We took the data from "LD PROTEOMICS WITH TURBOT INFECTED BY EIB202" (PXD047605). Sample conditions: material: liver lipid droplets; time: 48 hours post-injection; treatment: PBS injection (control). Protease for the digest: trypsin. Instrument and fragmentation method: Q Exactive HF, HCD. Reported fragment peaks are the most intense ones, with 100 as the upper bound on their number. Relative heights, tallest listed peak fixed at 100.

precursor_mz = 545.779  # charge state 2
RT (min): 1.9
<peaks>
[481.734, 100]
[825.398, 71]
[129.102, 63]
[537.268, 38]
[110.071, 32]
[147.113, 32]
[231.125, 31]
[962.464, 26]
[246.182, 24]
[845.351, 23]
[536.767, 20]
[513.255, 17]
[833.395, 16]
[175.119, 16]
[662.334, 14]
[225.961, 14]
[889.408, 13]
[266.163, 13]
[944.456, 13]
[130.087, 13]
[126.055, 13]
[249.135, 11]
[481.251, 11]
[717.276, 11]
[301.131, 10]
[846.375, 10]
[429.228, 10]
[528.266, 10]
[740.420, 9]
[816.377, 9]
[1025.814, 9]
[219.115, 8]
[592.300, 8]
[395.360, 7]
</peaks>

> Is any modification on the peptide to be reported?
No, there is none to report.

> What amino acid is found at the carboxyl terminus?
That is lysine (K).

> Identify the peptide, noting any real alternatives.
#1 KHYASEEVK: confident, 99%

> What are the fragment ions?
147.113 (y1), 246.182 (y2), 662.334 (y6), 825.398 (y7), 962.464 (y8), 481.734 (y8^2), 266.163 (b2), 429.228 (b3), 944.456 (b8), 129.102 (y1-H2O), 130.087 (y1-NH3), 249.135 (b2-NH3), 536.767 (precursor-H2O^2), 537.268 (precursor-NH3^2), 301.131 (internal HY), 110.071 (imm(H))

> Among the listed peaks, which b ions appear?
b2, b3 and b8.

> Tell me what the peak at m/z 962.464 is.
Ion: y8. m/z: 962.464. Corresponds to the last 8 residues (HYASEEVK), charge 1+.

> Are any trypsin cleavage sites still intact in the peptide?
1, located after K1.